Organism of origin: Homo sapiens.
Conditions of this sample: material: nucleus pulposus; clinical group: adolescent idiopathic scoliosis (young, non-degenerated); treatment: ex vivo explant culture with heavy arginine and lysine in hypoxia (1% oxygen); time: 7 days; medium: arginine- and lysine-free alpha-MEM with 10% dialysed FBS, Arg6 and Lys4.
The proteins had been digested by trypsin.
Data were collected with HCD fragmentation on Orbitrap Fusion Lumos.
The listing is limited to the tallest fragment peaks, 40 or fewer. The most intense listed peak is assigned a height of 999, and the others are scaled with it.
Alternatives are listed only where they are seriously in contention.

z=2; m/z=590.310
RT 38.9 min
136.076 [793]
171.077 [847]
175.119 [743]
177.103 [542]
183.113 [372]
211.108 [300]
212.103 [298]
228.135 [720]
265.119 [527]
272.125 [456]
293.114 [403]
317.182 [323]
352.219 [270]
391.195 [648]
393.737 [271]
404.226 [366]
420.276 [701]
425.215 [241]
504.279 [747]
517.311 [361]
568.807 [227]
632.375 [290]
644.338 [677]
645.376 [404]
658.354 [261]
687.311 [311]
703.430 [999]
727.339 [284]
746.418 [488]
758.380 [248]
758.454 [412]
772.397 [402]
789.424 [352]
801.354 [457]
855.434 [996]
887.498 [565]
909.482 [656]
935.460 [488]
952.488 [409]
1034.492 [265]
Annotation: nothing assigned
Peptide call: no reliable match